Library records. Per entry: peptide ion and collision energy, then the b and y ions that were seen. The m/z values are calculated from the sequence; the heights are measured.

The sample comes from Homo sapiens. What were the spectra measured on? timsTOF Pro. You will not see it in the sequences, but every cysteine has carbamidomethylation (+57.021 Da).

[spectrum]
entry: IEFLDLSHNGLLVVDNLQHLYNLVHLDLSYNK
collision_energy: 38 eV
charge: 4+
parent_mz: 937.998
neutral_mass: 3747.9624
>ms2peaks
390.2024|883 = b3
495.2562|985 = y8^2
503.2864|666 = b4
511.2511|449 = y4
620.3220|571 = b11^2
676.8641|734 = b12^2
726.3983|999 = b13^2
731.3974|612 = b6
739.3621|306 = y6
775.9325|387 = b14^2
818.4294|788 = b7
955.4883|537 = b8
985.5283|693 = y16^2
989.5051|394 = y8
1042.5498|714 = y17^2
1088.5735|816 = y9
1100.0632|401 = y18^2
1126.5527|482 = b10
1199.1317|802 = y20^2
1239.6368|421 = b11
1397.7479|61 = y24^2

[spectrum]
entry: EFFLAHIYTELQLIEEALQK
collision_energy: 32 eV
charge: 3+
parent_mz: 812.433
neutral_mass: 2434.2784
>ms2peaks
588.3351|689 = y5
717.3777|589 = y6
746.8772|989 = b12^2
803.4192|999 = b13^2
830.4618|739 = y7
858.4509|559 = b7
943.5459|410 = y8

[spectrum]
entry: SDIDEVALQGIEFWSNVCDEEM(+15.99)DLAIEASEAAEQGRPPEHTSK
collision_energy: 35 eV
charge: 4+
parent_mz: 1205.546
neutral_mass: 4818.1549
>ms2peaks
560.2198|438 = b5
659.2883|482 = b6
730.3254|771 = b7
843.4094|289 = b8
971.4680|508 = b9
1004.4902|999 = y19^2
1141.5735|587 = b11
1417.6846|79 = b13

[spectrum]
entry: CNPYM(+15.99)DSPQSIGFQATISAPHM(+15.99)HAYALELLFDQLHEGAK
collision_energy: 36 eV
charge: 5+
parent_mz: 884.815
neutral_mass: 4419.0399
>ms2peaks
218.1499|999 = y2
372.1336|349 = b3
404.2140|301 = y4
522.7591|539 = y9^2
535.1970|148 = b4
579.3011|180 = y10^2
682.2324|507 = b5
756.9065|756 = y13^2
797.2593|502 = b6
884.2913|608 = b7
897.4424|587 = y8
978.0047|222 = y17^2
981.3441|285 = b8
1044.5109|106 = y9
1109.4027|312 = b9
1157.5950|238 = y10
1168.5782|581 = y20^2
1196.4347|465 = b10
1247.6128|317 = y22^2
1366.5402|307 = b12
1399.7216|248 = y12

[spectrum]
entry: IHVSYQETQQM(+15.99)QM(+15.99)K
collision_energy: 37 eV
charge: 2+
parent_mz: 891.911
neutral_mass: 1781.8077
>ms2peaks
251.1503|701 = b2
350.2187|999 = b3
569.2422|443 = y4
600.3140|862 = b5
728.3726|660 = b6
825.3593|379 = y6
926.4070|644 = y7
958.4629|338 = b8
1055.4496|588 = y8
1183.5082|330 = y9
1433.6035|370 = y11

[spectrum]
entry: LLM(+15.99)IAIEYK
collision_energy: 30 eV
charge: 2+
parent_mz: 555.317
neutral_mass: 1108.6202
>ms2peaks
227.1754|280 = b2
487.2949|167 = b4
558.3320|155 = b5
623.3399|124 = y5
736.4240|15 = y6
800.4586|83 = b7
883.4594|999 = y7
963.5220|79 = b8
996.5435|197 = y8

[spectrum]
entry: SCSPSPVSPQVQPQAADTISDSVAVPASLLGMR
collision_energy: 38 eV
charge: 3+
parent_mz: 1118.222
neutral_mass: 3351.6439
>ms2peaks
335.1020|866 = b3
472.2733|459 = y9^2
676.3810|318 = y6
715.3079|148 = b7
802.3400|577 = b8
844.4709|503 = y8
943.5394|400 = y9
1014.5765|644 = y10
1126.5198|999 = b11
1227.6365|474 = y24^2
1254.5784|281 = b12

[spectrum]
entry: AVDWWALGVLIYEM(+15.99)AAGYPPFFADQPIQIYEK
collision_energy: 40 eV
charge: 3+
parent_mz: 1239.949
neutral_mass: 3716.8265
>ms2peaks
552.3028|421 = y4
680.3614|670 = y5
729.3355|309 = b6
846.9352|782 = y14^2
890.4982|493 = y7
1247.5854|999 = y21^2
1351.6892|375 = y11
1530.7750|151 = y27^2

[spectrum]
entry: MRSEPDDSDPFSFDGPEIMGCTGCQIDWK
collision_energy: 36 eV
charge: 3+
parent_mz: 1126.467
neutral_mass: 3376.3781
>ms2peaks
333.1921|999 = y2
448.2191|528 = y3
504.2235|454 = b4
561.3031|760 = y4
756.3090|659 = b13^2
813.8224|908 = b14^2
831.3301|335 = b7
842.3332|778 = b15^2
847.8704|460 = y14^2
849.3923|721 = y6
876.3811|465 = y15^2
906.4138|131 = y7
955.3809|505 = b17^2
1007.4615|221 = y8
1011.9229|318 = b18^2
1033.3892|114 = b9
1167.4922|301 = y9
1185.9692|386 = b21^2
1224.5135|335 = y10

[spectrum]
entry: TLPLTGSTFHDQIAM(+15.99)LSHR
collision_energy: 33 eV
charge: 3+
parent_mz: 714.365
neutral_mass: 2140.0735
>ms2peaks
215.1390|765 = b2
312.1779|275 = y2
312.1918|448 = b3
365.6869|546 = y6^2
399.2099|999 = y3
659.3293|303 = y5
685.8353|612 = y11^2
706.3644|411 = b13^2
730.3665|313 = y6
736.3592|425 = y12^2
808.3859|415 = y14^2
843.4506|261 = y7
858.9097|266 = y15^2
915.4518|639 = y16^2
918.4931|331 = b9
963.9781|952 = y17^2
1086.5360|415 = y9
1298.6376|84 = b12

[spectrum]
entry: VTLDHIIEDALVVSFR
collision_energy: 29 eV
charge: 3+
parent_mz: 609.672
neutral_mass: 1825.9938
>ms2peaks
409.2194|184 = y3
508.2878|999 = y4
518.7691|310 = b9^2
554.2877|292 = b10^2
566.2933|280 = b5
607.3562|403 = y5
679.3774|89 = b6
720.4403|258 = y6
791.4774|230 = y7
1036.5310|74 = b9
1107.5681|307 = b10
1220.6521|145 = b11